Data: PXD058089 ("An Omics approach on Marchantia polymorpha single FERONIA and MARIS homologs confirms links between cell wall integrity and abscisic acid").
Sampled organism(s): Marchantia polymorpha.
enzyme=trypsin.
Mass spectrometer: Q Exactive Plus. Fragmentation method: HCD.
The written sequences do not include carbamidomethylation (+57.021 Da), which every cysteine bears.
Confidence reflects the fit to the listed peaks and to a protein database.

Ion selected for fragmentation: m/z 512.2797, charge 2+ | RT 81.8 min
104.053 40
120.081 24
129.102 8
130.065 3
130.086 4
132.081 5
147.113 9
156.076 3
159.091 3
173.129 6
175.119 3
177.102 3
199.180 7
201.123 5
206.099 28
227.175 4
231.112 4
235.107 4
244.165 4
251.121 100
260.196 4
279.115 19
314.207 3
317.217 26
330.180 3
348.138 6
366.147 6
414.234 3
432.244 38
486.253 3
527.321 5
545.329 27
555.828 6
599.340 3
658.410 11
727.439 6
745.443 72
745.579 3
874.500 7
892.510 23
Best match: MFSIIN[Deamidated]GLK, probability 99%
PTMs: deamidation on N6
Formula: C47H78N10O13S
Calculated monoisotopic mass: 1022.5471 Da
Share of listed intensity explained: 86%
Source protein: NAD(P)H-quinone oxidoreductase subunit I, chloroplastic (ndhI, P06253)
Residues: 1-9
Taxon: Marchantia polymorpha
Observed mass: 1022.545 Da
Order taken from the database: none
Marked peaks:
147.113: y1
260.196: y2
317.217: y3
432.244: y4
545.329: y5
658.410: y6
745.443: y7
892.510: y8
279.115: b2
366.147: b3
129.102: y1-H2O
130.086: y1-NH3
414.234: y4-H2O
727.439: y7-H2O
874.500: y8-H2O
348.138: b3-H2O
251.121: a2
173.129: internal SI-CO
199.180: internal II-CO
201.123: internal SI
227.175: internal II
235.107: internal FS
314.207: internal SII
104.053: Imm-M
120.081: Imm-F